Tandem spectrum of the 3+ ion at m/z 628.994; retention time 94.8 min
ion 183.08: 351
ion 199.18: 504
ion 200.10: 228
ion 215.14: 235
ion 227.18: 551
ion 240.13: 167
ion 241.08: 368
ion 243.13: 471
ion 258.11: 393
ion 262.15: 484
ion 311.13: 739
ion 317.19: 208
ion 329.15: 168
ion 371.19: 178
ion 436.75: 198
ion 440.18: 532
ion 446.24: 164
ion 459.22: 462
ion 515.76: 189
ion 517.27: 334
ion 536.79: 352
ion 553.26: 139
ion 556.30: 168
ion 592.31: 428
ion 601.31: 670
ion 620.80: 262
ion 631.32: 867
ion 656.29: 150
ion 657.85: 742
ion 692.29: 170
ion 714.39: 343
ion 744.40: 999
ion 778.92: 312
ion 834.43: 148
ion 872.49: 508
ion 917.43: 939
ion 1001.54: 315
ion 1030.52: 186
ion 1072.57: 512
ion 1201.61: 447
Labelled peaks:
y3 +AAR	317.19
y4 +E	446.24
y5 +A	517.27
y6 +N	631.32
y7 +L	744.40
y8 +K	872.49
y8++	436.75
y9 +E	1001.54
y10 +A	1072.57
y10++	536.79
y11 +E	1201.61
y11++	601.31
y12++ +I	657.85
y13++ +L	714.39
y14++ +E	778.92
b3 +EAQ	329.15
y11-H2O++	592.31
y15-NH3++	834.43
b2-H2O	183.08
b3-H2O	311.13
b4-H2O	440.18
b5-H2O	553.26
int LI-CO	199.18
int AQ	200.10
int EL-CO	215.14
int LI	227.18
int EL	243.13
int QE	258.11
int QEL	371.19
Match: EAQELIEAEKLNAEAAR (prob. 0.99)
PTMs: none; Matched intensity: 77%; Backbone bonds with an ion: 12 of 16; Source protein: Type I restriction enzyme endonuclease subunit (hsdR, Q8KBB1); Taxon: Chlorobaculum tepidum; Measured neutral mass: 1883.960 Da; Residues whose order the peaks leave open: E1-Q3, A15-R17

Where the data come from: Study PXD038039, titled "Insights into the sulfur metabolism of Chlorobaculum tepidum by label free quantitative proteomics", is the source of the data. Source species: Chlorobaculum tepidum TLS. The sample: material: whole cell lysate; time: 20 hours post incubation. Protein digestion was performed with trypsin. Ions fragmented via HCD.